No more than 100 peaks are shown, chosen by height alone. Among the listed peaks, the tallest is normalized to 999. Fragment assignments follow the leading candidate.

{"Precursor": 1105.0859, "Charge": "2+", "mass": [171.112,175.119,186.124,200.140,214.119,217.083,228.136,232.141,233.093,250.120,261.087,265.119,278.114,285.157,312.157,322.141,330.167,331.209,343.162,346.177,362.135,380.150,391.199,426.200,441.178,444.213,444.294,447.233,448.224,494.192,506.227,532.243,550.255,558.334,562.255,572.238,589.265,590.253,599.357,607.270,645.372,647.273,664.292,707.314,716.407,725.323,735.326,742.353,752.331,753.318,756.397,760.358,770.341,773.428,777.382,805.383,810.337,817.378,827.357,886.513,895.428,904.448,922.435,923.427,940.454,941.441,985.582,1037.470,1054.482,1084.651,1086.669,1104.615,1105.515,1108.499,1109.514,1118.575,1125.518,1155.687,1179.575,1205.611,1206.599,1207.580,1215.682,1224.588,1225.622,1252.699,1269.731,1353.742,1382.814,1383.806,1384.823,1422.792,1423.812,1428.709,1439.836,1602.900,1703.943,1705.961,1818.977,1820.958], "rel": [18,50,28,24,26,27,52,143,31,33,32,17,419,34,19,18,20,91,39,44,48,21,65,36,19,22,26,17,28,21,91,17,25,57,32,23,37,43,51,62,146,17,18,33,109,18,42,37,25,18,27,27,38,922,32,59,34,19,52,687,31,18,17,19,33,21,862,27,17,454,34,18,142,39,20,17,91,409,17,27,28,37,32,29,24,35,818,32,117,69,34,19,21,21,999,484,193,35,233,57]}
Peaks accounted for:
171.112	internal-GL
175.119	y1
200.140	internal-NI-CO
217.083	internal-DT
228.136	internal-NI
232.141	y2
250.120	a2
261.087	b2-NH3
265.119	internal-TY
278.114	b2
285.157	internal-GLN
312.157	internal-IDT-H2O
322.141	internal-TYG
330.167	internal-IDT
331.209	y3
343.162	internal-NID
391.199	b3
444.213	internal-NIDT
444.294	y4
506.227	b4
558.334	y5
589.265	b5-H2O
590.253	b5-NH3
607.270	b5
645.372	y6
716.407	y7
752.331	b6-H2O
753.318	b6-NH3
756.397	y8-NH3
770.341	b6
773.428	y8
810.337	b7-NH3
827.357	b7
886.513	y9
922.435	b8-H2O
985.582	y10
1037.470	b9-NH3
1054.482	b9
1084.651	y11
1108.499	b10-NH3
1125.518	b10
1155.687	y12
1224.588	b11
1252.699	y13-NH3
1269.731	y13
1382.814	y14
1383.806	y14 M+1
1439.836	y15
1602.900	y16
1703.943	y17
1818.977	y18
Match: YNIDTYGLNAVVIGASNIVGR (confidence 99%)
Precursor mass error: +1.5 ppm
From protein: Bifunctional protein FolD (folD, A0A427KPL3)
Order taken from the database: Y1-N2

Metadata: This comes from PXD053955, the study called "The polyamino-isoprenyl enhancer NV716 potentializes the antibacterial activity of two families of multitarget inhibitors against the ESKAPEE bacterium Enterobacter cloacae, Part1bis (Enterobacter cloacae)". The sample was prepared from Enterobacter cloacae. Sample conditions: strain: ATCC 23355; material: cell lysate; extract: streptavidin enrichment of click-labelled proteins. The digest was prepared with trypsin. Instrument used: Q Exactive Plus. Where isotope peaks gave a fragment's charge, it was converted to its singly charged m/z.